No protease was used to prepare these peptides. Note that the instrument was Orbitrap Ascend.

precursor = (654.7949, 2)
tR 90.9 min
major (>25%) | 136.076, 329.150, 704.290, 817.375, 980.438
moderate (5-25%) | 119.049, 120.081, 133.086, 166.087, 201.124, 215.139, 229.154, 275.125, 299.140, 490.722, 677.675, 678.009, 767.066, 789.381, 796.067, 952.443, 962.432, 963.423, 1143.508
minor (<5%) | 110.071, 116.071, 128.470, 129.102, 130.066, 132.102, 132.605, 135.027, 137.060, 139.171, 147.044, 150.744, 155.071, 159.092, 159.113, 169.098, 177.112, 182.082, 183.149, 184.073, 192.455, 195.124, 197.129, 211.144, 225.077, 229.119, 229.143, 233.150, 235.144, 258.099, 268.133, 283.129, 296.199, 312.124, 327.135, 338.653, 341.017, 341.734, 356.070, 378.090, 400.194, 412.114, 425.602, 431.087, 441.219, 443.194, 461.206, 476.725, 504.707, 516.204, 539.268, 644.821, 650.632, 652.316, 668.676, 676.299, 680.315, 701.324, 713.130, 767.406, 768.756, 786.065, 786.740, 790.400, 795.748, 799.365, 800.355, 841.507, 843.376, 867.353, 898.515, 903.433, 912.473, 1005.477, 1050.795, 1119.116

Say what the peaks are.
166.09 (y1), 329.15 (y2), 275.13 (b2), 461.21 (b3), 704.29 (b5), 817.38 (b6), 980.44 (b7), 490.72 (b7²⁺), 1143.51 (b8), 443.19 (b3-H2O), 799.37 (b6-H2O), 800.36 (b6-NH3), 962.43 (b7-H2O), 676.30 (a5), 789.38 (a6), 952.44 (a7), 299.14 (internal YY-CO), 327.14 (internal YY), 110.07 (imm H), 120.08 (imm F), 136.08 (imm Y), 159.09 (imm W)

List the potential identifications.
  HHWNEIYYF, 99%

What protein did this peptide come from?
Anthrax toxin receptor 1 (ANTXR1, Q9H6X2), residues 57 to 65.

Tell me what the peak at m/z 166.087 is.
The peak at m/z 166.087 is y1: the last residue (F), charge 1+.

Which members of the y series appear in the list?
y1 and y2.

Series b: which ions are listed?
b2, b3, b5, b6, b7 and b8.